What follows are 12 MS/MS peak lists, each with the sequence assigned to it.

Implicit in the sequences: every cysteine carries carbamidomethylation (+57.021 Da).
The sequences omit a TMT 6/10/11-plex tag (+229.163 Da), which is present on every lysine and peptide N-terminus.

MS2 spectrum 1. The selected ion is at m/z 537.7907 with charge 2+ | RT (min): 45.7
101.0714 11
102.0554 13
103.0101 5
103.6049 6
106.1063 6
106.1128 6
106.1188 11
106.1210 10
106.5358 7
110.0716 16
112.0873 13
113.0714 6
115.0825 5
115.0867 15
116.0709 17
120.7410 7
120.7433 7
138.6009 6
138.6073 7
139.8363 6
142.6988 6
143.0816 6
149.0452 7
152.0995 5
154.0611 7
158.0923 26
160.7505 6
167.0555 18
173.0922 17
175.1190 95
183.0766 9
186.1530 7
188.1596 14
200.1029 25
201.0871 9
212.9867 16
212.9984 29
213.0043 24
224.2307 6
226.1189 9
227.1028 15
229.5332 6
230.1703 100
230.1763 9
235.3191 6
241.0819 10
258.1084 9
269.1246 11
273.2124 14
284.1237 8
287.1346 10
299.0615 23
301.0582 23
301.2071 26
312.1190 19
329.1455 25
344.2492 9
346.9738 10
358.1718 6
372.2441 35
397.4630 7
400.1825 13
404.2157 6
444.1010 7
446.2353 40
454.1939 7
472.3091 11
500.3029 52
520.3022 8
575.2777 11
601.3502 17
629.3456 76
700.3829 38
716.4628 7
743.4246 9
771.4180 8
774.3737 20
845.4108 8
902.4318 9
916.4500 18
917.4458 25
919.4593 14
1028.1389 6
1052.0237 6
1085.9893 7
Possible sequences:
  AAQEAAER - 99%
Modifications: only the fixed ones | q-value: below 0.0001 | Measured neutral mass: 1073.567 Da | Order not fixed by the main ion series: none
Peak labels: {"230.1703": "whole tag", "175.1190": "y_1", "629.3456": "b_4", "500.3029": "b_3", "446.2353": "y_4", "700.3829": "b_5", "372.2441": "b_2", "158.0923": "y_1-NH3", "301.2071": "b_1", "329.1455": "internal AQE", "774.3737": "y_7", "601.3502": "a_4", "273.2124": "a_1", "112.0873": "immonium R-NH3", "102.0554": "immonium E", "400.1825": "internal AQEA", "101.0714": "immonium Q", "575.2777": "y_5", "472.3091": "a_3", "287.1346": "y_2-NH3", "344.2492": "a_2", "743.4246": "a_6", "771.4180": "b_6", "358.1718": "y_3-NH3"}

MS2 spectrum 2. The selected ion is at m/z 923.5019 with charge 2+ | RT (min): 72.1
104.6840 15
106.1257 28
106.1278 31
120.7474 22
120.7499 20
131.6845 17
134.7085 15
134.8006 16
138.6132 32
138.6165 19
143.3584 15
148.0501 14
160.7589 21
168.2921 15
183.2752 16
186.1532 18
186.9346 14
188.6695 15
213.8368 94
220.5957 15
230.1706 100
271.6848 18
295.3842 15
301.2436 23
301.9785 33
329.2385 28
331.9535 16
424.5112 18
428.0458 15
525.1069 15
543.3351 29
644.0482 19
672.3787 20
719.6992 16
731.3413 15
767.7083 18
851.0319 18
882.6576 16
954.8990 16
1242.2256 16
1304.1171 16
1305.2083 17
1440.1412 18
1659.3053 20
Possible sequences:
  VVDEIDDQVNNK - 90%
Modifications: only the fixed ones | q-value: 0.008 | Protein's organism: Drosophila melanogaster | Measured neutral mass: 1844.989 Da | Order not fixed by the main ion series: V2-D3, I5-K12
Peak labels: {"230.1706": "whole tag", "543.3351": "b_3", "329.2385": "b_1", "301.2436": "a_1", "672.3787": "b_4"}

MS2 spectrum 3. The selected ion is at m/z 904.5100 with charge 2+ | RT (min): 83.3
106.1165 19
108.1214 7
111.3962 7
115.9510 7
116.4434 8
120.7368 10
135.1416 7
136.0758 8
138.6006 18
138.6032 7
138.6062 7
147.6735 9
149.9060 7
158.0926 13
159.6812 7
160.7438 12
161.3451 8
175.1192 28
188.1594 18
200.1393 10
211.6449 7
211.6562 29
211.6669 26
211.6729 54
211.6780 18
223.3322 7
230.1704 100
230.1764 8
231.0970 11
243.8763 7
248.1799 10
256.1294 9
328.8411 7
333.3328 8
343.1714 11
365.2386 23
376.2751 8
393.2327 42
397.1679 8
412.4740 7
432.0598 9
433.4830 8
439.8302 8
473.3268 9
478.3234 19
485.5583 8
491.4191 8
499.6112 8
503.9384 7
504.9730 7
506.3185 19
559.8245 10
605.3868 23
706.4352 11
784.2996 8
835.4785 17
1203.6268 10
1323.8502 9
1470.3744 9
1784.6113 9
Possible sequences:
  YLVTELSSVNINAR - 90%
Modifications: only the fixed ones | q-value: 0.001 | Protein's organism: Drosophila melanogaster | Measured neutral mass: 1807.005 Da | Order not fixed by the main ion series: L6-A13
Peak labels: {"230.1704": "whole tag", "393.2327": "b_1", "175.1192": "y_1", "605.3868": "b_3", "365.2386": "a_1", "506.3185": "b_2", "478.3234": "a_2", "835.4785": "b_5", "158.0926": "y_1-NH3", "343.1714": "y_3-NH3", "706.4352": "b_4", "1203.6268": "y_11", "136.0758": "immonium Y"}

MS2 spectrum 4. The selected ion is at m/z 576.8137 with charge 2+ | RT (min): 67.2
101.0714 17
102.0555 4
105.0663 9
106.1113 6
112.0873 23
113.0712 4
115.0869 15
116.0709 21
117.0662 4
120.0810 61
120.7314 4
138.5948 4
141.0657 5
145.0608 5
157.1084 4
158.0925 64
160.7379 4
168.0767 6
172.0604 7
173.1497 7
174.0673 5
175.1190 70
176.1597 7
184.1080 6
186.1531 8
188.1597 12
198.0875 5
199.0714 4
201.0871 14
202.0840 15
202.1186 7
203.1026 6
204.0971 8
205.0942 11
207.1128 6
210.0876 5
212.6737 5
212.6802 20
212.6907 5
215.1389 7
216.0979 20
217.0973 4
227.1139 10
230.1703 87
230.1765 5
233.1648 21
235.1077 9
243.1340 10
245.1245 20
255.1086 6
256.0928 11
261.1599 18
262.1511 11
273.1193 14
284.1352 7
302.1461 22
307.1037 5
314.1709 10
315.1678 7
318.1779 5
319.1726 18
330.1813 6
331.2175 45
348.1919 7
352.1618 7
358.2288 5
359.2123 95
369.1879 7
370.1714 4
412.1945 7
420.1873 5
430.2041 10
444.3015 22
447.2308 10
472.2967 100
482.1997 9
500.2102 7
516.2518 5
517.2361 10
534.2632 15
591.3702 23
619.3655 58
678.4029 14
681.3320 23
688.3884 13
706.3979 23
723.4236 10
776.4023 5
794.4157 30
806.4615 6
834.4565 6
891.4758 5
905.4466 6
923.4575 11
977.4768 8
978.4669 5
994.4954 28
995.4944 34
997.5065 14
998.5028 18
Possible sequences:
  ELFSQGSR - 99%
Modifications: only the fixed ones | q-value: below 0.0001 | Protein's organism: Drosophila melanogaster | Measured neutral mass: 1151.613 Da | Order not fixed by the main ion series: none
Peak labels: {"472.2967": "b_2", "359.2123": "b_1", "230.1703": "whole tag", "175.1190": "y_1", "158.0925": "y_1-NH3", "120.0810": "immonium F", "619.3655": "b_3", "331.2175": "a_1", "794.4157": "y_7", "681.3320": "y_6", "112.0873": "immonium R-NH3", "591.3702": "a_3", "706.3979": "b_4", "302.1461": "y_3-NH3", "444.3015": "a_2", "233.1648": "internal LF-CO", "216.0979": "internal SQ", "245.1245": "y_2-NH3", "261.1599": "internal LF", "319.1726": "y_3", "101.0714": "immonium Q", "534.2632": "y_5", "678.4029": "a_4", "273.1193": "internal SQG", "688.3884": "b_4-H2O", "262.1511": "y_2", "430.2041": "y_4-NH3", "447.2308": "y_4", "517.2361": "y_5-NH3", "235.1077": "internal FS", "348.1919": "internal LFS", "255.1086": "internal SQG-H2O", "806.4615": "a_5", "207.1128": "internal FS-CO", "330.1813": "internal LFS-H2O", "834.4565": "b_5", "891.4758": "b_6", "420.1873": "internal FSQG", "198.0875": "internal SQ-H2O", "516.2518": "y_5-H2O", "145.0608": "internal GS", "776.4023": "y_7-H2O", "117.0662": "internal GS-CO", "157.1084": "y_1-H2O", "217.0973": "internal FS-H2O", "102.0555": "immonium E"}

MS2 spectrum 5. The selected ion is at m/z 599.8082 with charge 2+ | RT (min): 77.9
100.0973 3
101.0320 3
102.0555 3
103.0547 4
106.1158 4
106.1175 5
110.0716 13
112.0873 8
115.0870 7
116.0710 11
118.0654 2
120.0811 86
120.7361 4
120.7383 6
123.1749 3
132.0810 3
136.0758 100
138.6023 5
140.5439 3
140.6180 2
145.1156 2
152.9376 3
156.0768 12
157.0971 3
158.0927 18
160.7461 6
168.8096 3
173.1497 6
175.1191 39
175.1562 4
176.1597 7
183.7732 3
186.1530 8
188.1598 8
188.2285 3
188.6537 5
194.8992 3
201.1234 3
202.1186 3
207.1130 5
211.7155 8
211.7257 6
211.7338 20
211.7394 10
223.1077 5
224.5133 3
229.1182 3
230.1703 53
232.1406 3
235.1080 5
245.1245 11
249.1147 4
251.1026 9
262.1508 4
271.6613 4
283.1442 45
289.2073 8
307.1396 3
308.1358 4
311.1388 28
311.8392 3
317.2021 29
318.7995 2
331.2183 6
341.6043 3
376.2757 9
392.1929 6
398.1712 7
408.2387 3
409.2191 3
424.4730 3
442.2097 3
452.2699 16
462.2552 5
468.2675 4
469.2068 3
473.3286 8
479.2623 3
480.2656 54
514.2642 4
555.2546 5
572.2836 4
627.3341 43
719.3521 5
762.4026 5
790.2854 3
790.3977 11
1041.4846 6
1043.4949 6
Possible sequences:
  SYFYFSR - 99%
Modifications: only the fixed ones | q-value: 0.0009 | Measured neutral mass: 1197.602 Da | Order not fixed by the main ion series: none
Peak labels: {"136.0758": "immonium Y", "120.0811": "immonium F", "480.2656": "b_2", "230.1703": "whole tag", "283.1442": "internal YF-CO", "627.3341": "b_3", "175.1191": "y_1", "317.2021": "b_1", "311.1388": "internal YF", "158.0927": "y_1-NH3", "452.2699": "a_2", "790.3977": "b_4", "245.1245": "y_2-NH3", "289.2073": "a_1", "112.0873": "immonium R-NH3", "398.1712": "internal YFS", "392.1929": "y_3-NH3", "762.4026": "a_4", "462.2552": "b_2-H2O", "207.1130": "internal FS-CO", "235.1080": "internal FS", "555.2546": "y_4-NH3", "719.3521": "y_5", "572.2836": "y_4", "262.1508": "y_2", "409.2191": "y_3"}

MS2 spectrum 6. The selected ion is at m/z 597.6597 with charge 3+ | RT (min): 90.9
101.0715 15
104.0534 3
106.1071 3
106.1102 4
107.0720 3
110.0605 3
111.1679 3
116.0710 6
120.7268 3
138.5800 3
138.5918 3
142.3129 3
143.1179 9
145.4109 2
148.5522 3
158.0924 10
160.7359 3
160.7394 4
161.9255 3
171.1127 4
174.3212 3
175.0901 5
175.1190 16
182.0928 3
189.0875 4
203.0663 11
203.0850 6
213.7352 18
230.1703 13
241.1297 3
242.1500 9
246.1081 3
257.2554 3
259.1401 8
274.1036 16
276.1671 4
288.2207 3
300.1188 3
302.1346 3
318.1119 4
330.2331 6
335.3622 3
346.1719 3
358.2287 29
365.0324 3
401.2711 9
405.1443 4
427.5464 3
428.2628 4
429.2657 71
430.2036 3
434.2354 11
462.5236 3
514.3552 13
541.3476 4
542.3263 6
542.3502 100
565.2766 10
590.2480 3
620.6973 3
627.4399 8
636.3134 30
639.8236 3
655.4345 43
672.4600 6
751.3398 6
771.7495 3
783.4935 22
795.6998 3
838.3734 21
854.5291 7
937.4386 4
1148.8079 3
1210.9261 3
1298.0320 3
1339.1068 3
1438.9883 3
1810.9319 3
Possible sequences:
  QALLQAVSDAMASTR - 99%
Modifications: only the fixed ones | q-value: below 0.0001 | Protein's organism: Drosophila melanogaster | Measured neutral mass: 1789.957 Da | Order not fixed by the main ion series: A12-S13
Peak labels: {"542.3502": "b_3", "429.2657": "b_2", "655.4345": "b_4", "636.3134": "y_6", "358.2287": "b_1", "783.4935": "b_5", "838.3734": "y_8", "274.1036": "internal SDA", "175.1190": "y_1", "101.0715": "immonium Q", "230.1703": "whole tag", "514.3552": "a_3", "203.0663": "internal SD", "434.2354": "y_4", "158.0924": "y_1-NH3", "565.2766": "y_5", "242.1500": "internal LQ", "143.1179": "internal AV-CO", "401.2711": "a_2", "627.4399": "a_4", "259.1401": "y_2-NH3", "854.5291": "b_6", "203.0850": "internal AM", "330.2331": "a_1", "751.3398": "y_7", "175.0901": "internal AM-CO", "189.0875": "internal ST", "276.1671": "y_2", "318.1119": "internal DAM", "937.4386": "y_9", "171.1127": "internal AV", "405.1443": "internal SDAM", "104.0534": "immonium M", "302.1346": "internal VSD", "346.1719": "y_3-NH3"}

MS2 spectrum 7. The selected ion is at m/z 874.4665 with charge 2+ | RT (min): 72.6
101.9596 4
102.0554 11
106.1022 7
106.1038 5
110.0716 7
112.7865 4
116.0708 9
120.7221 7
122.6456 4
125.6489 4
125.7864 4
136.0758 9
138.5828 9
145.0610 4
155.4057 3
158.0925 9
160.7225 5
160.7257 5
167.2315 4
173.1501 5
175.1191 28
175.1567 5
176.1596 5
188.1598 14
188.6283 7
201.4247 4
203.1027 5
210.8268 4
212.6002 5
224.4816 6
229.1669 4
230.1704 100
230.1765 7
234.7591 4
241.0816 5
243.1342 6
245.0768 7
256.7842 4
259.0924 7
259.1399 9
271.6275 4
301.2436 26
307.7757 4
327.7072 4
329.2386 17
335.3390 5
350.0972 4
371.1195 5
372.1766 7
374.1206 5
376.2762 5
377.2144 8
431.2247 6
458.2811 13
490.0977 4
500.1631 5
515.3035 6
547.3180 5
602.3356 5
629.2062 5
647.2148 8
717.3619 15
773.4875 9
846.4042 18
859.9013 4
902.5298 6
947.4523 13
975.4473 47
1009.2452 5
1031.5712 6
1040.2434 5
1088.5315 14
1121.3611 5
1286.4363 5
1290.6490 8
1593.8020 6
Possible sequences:
  VEGSDEEIIVATTR - 99%
Modifications: only the fixed ones | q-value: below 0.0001 | Measured neutral mass: 1746.918 Da | Order not fixed by the main ion series: V10-A11
Peak labels: {"230.1704": "whole tag", "975.4473": "b_7", "175.1191": "y_1", "301.2436": "a_1", "846.4042": "b_6", "329.2386": "b_1", "717.3619": "b_5", "1088.5315": "b_8", "947.4523": "a_7", "458.2811": "b_2", "102.0554": "immonium E", "158.0925": "y_1-NH3", "773.4875": "y_7", "259.1399": "y_2-NH3", "377.2144": "y_3", "1290.6490": "y_12", "372.1766": "internal EEI", "902.5298": "y_8", "515.3035": "b_3", "1031.5712": "y_9", "431.2247": "y_4-NH3", "374.1206": "internal DEE", "602.3356": "b_4", "547.3180": "y_5"}

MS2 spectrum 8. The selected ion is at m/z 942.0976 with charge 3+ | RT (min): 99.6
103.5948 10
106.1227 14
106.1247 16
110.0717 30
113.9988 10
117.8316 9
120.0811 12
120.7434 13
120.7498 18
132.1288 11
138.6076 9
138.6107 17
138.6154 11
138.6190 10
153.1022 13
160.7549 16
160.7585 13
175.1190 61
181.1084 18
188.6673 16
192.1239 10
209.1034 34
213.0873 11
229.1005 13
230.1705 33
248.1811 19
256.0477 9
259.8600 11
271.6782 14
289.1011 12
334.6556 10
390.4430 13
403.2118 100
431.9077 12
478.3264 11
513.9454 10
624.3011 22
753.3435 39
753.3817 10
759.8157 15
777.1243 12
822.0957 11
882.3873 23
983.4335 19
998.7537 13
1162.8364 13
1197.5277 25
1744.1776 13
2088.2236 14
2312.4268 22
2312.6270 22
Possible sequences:
  CSFEETVDVLMDAAAHAETDPMR - 90%
Modifications: only the fixed ones | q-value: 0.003 | Measured neutral mass: 2823.271 Da | Order not fixed by the main ion series: C1-F3, V7-D8, V9-D20, P21-M22
Peak labels: {"403.2118": "y_3", "175.1190": "y_1", "753.3435": "b_4", "230.1705": "whole tag", "110.0717": "immonium H", "1197.5277": "b_8", "882.3873": "b_5", "624.3011": "b_3", "983.4335": "b_6", "120.0811": "immonium F"}

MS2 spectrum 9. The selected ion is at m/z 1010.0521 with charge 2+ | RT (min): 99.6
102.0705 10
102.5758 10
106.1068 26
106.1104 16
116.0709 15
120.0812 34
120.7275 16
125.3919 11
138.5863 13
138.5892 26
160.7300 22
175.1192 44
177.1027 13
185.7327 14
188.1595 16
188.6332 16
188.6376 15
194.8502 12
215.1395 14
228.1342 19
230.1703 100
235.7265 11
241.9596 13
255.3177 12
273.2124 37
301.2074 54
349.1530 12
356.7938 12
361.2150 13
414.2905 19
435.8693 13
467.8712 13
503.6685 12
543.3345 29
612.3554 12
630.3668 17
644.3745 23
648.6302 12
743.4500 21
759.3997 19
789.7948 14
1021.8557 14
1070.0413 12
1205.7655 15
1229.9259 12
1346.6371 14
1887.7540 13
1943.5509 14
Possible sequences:
  ALESLVGFVDDVQLER - 99%
Modifications: only the fixed ones | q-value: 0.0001 | Protein's organism: Drosophila melanogaster | Measured neutral mass: 2018.090 Da | Order not fixed by the main ion series: V6-D10, V12-E15
Peak labels: {"230.1703": "whole tag", "301.2074": "b_1", "175.1192": "y_1", "273.2124": "a_1", "120.0812": "immonium F", "543.3345": "b_3", "644.3745": "y_5", "743.4500": "b_5", "759.3997": "y_6", "414.2905": "b_2", "630.3668": "b_4", "612.3554": "b_4-H2O"}

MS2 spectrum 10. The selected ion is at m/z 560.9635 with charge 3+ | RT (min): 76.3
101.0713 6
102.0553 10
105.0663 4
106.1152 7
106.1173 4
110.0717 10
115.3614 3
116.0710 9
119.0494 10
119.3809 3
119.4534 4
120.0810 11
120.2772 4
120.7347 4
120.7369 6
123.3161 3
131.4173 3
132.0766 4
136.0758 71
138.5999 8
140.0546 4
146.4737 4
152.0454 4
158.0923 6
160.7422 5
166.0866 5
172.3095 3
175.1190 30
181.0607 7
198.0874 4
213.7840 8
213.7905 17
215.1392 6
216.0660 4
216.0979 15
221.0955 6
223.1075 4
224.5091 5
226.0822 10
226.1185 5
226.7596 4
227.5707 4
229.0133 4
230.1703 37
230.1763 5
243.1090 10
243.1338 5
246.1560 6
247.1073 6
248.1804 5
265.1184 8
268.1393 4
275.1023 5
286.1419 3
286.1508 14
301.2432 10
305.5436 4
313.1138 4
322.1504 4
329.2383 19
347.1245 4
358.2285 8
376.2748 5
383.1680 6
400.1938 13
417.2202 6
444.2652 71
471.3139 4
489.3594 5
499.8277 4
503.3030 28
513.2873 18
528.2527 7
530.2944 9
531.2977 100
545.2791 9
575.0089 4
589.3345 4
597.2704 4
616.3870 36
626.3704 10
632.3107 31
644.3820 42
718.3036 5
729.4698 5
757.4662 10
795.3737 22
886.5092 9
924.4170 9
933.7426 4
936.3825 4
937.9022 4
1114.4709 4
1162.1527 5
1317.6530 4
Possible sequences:
  VDSILEYSQNQR - 99%
Modifications: only the fixed ones | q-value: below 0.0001 | Protein's organism: Drosophila melanogaster | Measured neutral mass: 1679.869 Da | Order not fixed by the main ion series: N10-Q11
Peak labels: {"531.2977": "b_3", "444.2652": "b_2", "136.0758": "immonium Y", "644.3820": "b_4", "230.1703": "whole tag", "616.3870": "a_4", "632.3107": "y_5", "175.1190": "y_1", "503.3030": "a_3", "795.3737": "y_6", "329.2383": "b_1", "513.2873": "b_3-H2O", "216.0979": "internal SQ", "286.1508": "y_2-NH3", "400.1938": "y_3-NH3", "301.2432": "a_1", "243.1090": "internal QN", "626.3704": "b_4-H2O", "102.0553": "immonium E", "757.4662": "b_5", "924.4170": "y_7", "545.2791": "y_4", "886.5092": "b_6", "528.2527": "y_4-NH3", "417.2202": "y_3", "215.1392": "internal LE-CO", "158.0923": "y_1-NH3", "101.0713": "immonium Q", "729.4698": "a_5", "243.1338": "internal LE", "198.0874": "internal SQ-H2O"}

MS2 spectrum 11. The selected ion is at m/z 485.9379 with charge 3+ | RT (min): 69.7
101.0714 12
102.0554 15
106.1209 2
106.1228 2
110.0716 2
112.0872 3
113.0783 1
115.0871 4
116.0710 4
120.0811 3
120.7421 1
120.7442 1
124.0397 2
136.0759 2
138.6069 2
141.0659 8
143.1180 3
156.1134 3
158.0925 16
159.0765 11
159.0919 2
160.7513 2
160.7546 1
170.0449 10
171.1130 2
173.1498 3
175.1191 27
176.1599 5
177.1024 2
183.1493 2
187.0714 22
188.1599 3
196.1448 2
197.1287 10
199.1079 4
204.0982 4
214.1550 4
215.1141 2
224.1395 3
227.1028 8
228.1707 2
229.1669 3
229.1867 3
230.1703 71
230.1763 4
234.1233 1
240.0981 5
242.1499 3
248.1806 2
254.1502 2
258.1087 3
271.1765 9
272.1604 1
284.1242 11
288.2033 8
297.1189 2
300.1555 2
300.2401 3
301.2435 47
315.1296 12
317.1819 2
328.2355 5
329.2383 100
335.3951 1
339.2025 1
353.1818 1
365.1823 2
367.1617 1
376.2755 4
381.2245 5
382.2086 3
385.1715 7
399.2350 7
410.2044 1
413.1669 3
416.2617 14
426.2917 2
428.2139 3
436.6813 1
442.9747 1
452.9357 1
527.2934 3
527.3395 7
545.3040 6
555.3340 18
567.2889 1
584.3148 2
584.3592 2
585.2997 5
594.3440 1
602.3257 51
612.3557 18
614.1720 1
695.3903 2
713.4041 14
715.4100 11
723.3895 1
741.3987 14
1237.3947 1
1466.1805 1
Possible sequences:
  VPEGELGEQLR - 99%
Modifications: only the fixed ones | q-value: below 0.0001 | Protein's organism: Drosophila melanogaster | Measured neutral mass: 1454.792 Da | Order not fixed by the main ion series: none
Peak labels: {"329.2383": "b_1", "230.1703": "whole tag", "602.3257": "y_5", "301.2435": "a_1", "175.1191": "y_1", "187.0714": "internal EG", "555.3340": "b_3", "612.3557": "b_4", "158.0925": "y_1-NH3", "102.0554": "immonium E", "741.3987": "b_5", "713.4041": "a_5", "416.2617": "y_3", "101.0714": "immonium Q", "315.1296": "internal GEQ", "159.0765": "internal EG-CO", "284.1242": "internal PEG", "715.4100": "y_6", "271.1765": "y_2-NH3", "288.2033": "y_2", "227.1028": "internal PE", "527.3395": "a_3", "399.2350": "y_3-NH3", "545.3040": "y_4", "240.0981": "internal EQ-H2O", "585.2997": "y_5-NH3", "199.1079": "internal PE-CO", "214.1550": "internal QL-CO", "258.1087": "internal EQ", "428.2139": "internal LGEQ", "527.2934": "y_4-H2O", "242.1499": "internal QL", "413.1669": "internal PEGE", "143.1180": "internal LG-CO", "112.0872": "immonium R-NH3", "297.1189": "internal GEQ-H2O", "584.3148": "y_5-H2O", "426.2917": "b_2", "300.1555": "internal GEL", "171.1130": "internal LG", "584.3592": "a_4", "594.3440": "b_4-H2O", "723.3895": "b_5-H2O"}

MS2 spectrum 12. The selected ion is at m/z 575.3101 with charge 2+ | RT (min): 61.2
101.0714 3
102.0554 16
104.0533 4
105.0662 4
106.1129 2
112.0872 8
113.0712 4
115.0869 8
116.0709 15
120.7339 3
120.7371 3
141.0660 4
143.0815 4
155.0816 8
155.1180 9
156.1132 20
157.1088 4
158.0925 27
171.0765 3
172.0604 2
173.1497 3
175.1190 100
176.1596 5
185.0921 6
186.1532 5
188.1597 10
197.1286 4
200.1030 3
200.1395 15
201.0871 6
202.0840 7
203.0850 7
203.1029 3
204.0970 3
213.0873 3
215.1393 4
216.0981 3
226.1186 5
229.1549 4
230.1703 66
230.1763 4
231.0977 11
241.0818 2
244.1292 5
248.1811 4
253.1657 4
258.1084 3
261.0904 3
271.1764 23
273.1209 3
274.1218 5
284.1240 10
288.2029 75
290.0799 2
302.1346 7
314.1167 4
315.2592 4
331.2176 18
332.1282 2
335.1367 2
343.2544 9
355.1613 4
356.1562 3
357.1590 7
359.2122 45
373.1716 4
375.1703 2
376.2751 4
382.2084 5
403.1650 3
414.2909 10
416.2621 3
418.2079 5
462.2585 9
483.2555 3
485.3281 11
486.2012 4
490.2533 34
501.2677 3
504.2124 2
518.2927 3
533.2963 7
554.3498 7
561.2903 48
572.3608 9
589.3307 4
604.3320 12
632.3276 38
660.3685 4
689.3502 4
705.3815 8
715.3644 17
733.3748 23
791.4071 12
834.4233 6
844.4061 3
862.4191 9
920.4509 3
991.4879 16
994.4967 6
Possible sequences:
  EMAATEIR - 99%
Modifications: only the fixed ones | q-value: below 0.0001 | Measured neutral mass: 1148.606 Da | Order not fixed by the main ion series: none
Peak labels: {"175.1190": "y_1", "288.2029": "y_2", "230.1703": "whole tag", "561.2903": "b_3", "359.2122": "b_1", "632.3276": "b_4", "490.2533": "b_2", "158.0925": "y_1-NH3", "733.3748": "b_5", "271.1764": "y_2-NH3", "331.2176": "a_1", "715.3644": "b_5-H2O", "102.0554": "immonium E", "791.4071": "y_7", "604.3320": "a_4", "231.0977": "internal TE", "284.1240": "internal ATE-H2O", "862.4191": "b_6", "462.2585": "a_2", "112.0872": "immonium R-NH3", "115.0869": "internal AA-CO", "705.3815": "a_5", "203.0850": "internal MA", "533.2963": "a_3", "302.1346": "internal ATE", "834.4233": "a_6", "274.1218": "internal MAA", "244.1292": "internal AAT", "226.1186": "internal AAT-H2O", "157.1088": "y_1-H2O", "373.1716": "internal AATE", "589.3307": "y_5", "143.0815": "internal AA", "660.3685": "y_6", "104.0533": "immonium M", "501.2677": "y_4-NH3", "203.1029": "internal TE-CO", "844.4061": "b_6-H2O", "213.0873": "internal TE-H2O", "518.2927": "y_4", "375.1703": "internal MAAT"}

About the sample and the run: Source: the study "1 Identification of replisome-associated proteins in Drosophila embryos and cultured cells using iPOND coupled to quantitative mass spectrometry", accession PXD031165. Biological source: Drosophila melanogaster. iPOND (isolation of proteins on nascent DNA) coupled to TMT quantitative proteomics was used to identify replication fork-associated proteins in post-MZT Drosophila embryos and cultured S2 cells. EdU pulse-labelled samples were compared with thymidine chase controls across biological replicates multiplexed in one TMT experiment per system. Experimental condition: material: whole embryos; time: 3-5 h after egg laying (post-MZT); extract: iPOND streptavidin pull-down of EdU-labelled nascent chromatin; multiplexed conditions: EdU pulse and thymidine chase replicates. Protease used: trypsin. Spectra were acquired by HCD fragmentation.